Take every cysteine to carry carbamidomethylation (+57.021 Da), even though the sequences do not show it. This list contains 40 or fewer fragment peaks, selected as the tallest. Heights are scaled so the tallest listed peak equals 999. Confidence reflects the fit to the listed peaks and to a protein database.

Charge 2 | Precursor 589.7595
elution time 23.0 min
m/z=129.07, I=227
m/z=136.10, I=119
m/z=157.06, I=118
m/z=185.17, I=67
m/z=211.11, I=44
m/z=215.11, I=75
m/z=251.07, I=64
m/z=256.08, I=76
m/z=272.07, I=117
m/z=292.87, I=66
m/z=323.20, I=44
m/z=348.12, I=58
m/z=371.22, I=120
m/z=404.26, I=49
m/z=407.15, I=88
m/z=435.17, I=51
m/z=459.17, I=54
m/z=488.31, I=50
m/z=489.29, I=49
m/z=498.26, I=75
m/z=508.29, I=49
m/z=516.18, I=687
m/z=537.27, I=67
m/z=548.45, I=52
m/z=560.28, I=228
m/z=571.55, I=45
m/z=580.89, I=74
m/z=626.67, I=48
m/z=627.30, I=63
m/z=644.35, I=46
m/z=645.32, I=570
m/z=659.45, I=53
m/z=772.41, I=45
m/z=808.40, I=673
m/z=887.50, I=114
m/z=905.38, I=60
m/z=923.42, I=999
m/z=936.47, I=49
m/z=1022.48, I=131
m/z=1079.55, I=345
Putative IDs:
1. VGVDYEGGGCR[+10.0083] [99%]
PTMs: a heavy SILAC label on R11
Calculated monoisotopic mass: 1177.5061 Da
Matched intensity: 75%
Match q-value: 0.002
Protein match: Procollagen-lysine,2-oxoglutarate 5-dioxygenase 1 (PLOD1, Q02809)
Position in protein: 671-681
Neutral mass: 1177.504 Da
Stretches of unproven order: G8-C10
Fragment matches:
ion	m/z
y8	923.42
y5	516.18
y7	808.40
y6	645.32
y10	1079.55
a2	129.07
y9	1022.48
b4	371.22
immonium Y	136.10
b2	157.06
b3	256.08
y5-H2O	498.26
parent-H2O²⁺	580.89
y1	185.17
y6-H2O	627.30
y8-H2O	905.38
y4	459.17
y6²⁺	323.20

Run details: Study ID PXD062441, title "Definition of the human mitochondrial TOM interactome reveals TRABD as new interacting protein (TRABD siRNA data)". Sample organism: Homo sapiens. SILAC-labelled HEK293 Flp-In T-REx cells, siRNA knockdown for 72 h, equal lysate amounts mixed, urea lysis, reduction/alkylation, tryptic in-solution digestion; Vanquish Neo UHPLC coupled to Orbitrap Ascend Tribrid. The sample: strain: HEK293 Flp-In T-REx; material: whole cell lysate; medium: SILAC DMEM high glucose with 10% dialyzed FBS; time: 72 h after siRNA transfection; silac mix: TRABD siRNA versus non-targeting siRNA. The proteins underwent trypsin digestion. Instrument and fragmentation method: Orbitrap Ascend, HCD. Fragment m/z values are accurate only to about 0.5.